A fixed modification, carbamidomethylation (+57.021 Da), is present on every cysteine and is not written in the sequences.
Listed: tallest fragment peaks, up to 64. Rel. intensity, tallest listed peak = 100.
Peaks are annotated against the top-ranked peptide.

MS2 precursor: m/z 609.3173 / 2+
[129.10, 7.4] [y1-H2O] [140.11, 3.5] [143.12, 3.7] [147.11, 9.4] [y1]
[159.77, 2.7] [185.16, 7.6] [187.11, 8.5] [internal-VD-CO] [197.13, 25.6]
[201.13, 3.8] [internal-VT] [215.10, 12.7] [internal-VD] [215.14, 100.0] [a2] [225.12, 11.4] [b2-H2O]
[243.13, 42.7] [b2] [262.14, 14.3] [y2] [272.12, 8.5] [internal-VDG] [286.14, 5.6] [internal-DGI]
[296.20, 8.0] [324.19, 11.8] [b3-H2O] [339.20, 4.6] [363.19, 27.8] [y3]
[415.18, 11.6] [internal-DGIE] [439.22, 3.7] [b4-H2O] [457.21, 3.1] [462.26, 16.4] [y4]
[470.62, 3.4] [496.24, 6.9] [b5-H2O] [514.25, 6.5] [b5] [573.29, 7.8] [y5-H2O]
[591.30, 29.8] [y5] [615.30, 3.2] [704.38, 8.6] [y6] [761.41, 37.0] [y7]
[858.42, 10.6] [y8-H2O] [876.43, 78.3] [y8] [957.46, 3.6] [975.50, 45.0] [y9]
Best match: ELVDGIEVTDK (prob. 99%)
Modified residues: none
Calculated monoisotopic mass: 1216.6187 Da
Explained intensity: 88%
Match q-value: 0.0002
Species: Ramazzottius varieornatus
Observed mass: 1216.620 Da
Order not fixed by the main ion series: E1-L2

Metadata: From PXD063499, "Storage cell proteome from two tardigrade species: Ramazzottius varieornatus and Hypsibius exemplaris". Species in the dataset: Ramazzottius varieornatus and Hypsibius exemplaris. Two tardigrade species with different desiccation tolerance were compared by proteomics of their isolated storage cells, aiming to identify protein differences that could explain the tolerance disparity. Storage cells were isolated from starved adult animals of each species. Sample details: material: storage cells; treatment: starved 48 h. For digestion, trypsin was used. Acquisition: HCD on Orbitrap Exploris 480.